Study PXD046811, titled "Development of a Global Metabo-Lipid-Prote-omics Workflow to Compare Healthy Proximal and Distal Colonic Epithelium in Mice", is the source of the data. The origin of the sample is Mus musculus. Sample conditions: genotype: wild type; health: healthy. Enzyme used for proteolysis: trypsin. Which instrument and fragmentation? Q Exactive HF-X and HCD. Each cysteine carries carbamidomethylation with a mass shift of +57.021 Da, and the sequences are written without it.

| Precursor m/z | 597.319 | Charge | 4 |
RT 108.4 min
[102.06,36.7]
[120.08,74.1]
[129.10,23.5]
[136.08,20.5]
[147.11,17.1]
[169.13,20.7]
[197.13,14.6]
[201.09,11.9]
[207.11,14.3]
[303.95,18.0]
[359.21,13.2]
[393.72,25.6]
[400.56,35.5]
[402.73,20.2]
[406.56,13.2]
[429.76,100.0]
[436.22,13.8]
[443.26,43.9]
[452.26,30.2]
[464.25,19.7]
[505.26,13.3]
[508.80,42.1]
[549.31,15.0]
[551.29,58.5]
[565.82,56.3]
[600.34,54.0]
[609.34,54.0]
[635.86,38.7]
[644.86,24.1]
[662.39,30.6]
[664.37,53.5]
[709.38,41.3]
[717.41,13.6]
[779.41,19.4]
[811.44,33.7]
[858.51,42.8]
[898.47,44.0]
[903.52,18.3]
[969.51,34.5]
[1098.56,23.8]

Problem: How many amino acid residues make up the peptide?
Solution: 23 residues.

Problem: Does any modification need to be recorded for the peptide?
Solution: Negative.

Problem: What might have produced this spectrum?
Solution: RPGGHLVSVLNSAEASFLSSMVK, 0.99

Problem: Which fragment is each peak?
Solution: 120.08 -> immonium F | 551.29 -> y_5 | 565.82 -> b_11 2+ | 600.34 -> b_6-H2O | 609.34 -> b_12 2+ | 664.37 -> y_6 | 898.47 -> y_8 | 443.26 -> b_9-H2O 2+ | 508.80 -> b_10 2+ | 709.38 -> b_14 2+ | 635.86 -> b_13-H2O 2+ | 102.06 -> immonium E | 969.51 -> y_9 | 811.44 -> y_7 | 452.26 -> b_9 2+ | 393.72 -> b_8-H2O 2+ | 644.86 -> b_13 2+ | 1098.56 -> y_10 | 129.10 -> y_1-H2O | 402.73 -> b_8 2+ | 464.25 -> y_4 | 779.41 -> b_16-H2O 2+ | 903.52 -> b_9 | 147.11 -> y_1 | 717.41 -> b_7 | 505.26 -> b_5 | 359.21 -> b_7 2+ | 406.56 -> b_12 3+ | 201.09 -> AE internal

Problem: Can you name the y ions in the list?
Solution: y1, y4, y5, y6, y7, y8, y9 and y10.

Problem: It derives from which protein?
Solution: Regenerating islet-derived protein 3-beta (Reg3b, P35230), residues 71 to 93.

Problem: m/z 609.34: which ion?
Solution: The ion observed at m/z 609.34 is b_12 2+. It represents the first 12 residues (RPGGHLVSVLNS), charge 2+.